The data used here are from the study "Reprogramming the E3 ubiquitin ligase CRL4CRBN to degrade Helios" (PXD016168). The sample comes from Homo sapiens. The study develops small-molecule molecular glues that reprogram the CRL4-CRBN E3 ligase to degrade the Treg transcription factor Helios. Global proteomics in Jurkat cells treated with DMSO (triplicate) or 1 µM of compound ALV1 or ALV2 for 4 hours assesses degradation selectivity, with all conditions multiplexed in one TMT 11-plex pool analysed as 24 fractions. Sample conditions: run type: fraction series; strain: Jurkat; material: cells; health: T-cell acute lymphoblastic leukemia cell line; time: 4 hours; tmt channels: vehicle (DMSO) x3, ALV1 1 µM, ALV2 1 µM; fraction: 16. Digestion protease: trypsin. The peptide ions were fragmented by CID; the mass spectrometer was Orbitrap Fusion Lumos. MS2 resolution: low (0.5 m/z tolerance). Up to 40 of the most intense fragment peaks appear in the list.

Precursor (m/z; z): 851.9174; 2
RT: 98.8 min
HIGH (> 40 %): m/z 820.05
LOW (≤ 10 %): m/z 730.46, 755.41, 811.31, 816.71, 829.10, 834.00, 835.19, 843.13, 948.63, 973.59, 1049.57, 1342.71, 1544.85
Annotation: y6+ = 755.41, y11+ = 1342.71, b6+ = 948.63, b7+ = 1049.57, precursor-H2O++ = 843.13
Proposed peptide: (tmt)-MSC(cam)NLITGM(ox)FQR (strong, 90%)
Modified residues: a TMT 6/10/11-plex tag on the N-terminus, carbamidomethylation on C3 and oxidation on M9; Calculated monoisotopic mass: 1701.8204 Da; Mass error: -0.1 ppm; Bond coverage: 3 of 11; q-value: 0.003; Protein match: Elongation factor 1-gamma (EEF1G, P26641); Location: 337-348; Taxon: Homo sapiens; Cleavage: one end was not made by the enzyme; Residues the ladder does not order: S2-I6, G8-R12